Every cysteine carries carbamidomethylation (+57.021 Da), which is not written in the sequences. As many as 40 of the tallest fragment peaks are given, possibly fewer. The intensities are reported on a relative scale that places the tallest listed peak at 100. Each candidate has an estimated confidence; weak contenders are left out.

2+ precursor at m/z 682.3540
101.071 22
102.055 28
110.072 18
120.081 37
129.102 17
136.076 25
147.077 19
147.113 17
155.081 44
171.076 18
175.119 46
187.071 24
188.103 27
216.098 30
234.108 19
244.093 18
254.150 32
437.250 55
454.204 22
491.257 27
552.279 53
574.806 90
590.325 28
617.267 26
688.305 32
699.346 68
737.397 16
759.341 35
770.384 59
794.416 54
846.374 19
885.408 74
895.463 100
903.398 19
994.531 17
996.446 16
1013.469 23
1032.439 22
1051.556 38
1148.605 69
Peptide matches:
1. NTPGVTGFVGATSR, confident
PTMs: none | Molecular formula: C58H94N18O20 | Calculated monoisotopic mass: 1362.6892 Da | Share of listed intensity explained: 50% | Bond coverage: 9 of 13 | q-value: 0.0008 | From protein: Transcription termination/antitermination protein NusG (nusG, P9WIU9) | Protein's organism: Mycobacterium tuberculosis | Measured neutral mass: 1362.693 Da
Peak annotations:
- y9, 895.46
- y12++, 574.81
- y12, 1148.61
- y8, 794.42
- b6-H2O, 552.28
- y1, 175.12
- int PG, 155.08
- y11, 1051.56
- imm. F, 120.08
- int PGV, 254.15
- b2, 216.10
- y6, 590.33
- y5, 491.26
- a2, 188.10
- y10, 994.53
- y7, 737.40

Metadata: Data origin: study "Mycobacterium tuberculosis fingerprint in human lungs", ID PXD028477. Species listed for the study: Homo sapiens and Mycobacterium tuberculosis H37Rv. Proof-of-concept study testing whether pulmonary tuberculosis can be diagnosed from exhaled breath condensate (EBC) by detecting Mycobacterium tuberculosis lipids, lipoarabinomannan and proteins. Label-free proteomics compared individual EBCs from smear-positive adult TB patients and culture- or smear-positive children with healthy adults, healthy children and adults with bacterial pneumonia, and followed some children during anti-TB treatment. Sample conditions: material: exhaled breath condensate; extract: total protein, trypsin digest. Digestion of the proteins employed trypsin. Spectra from Q Exactive HF-X.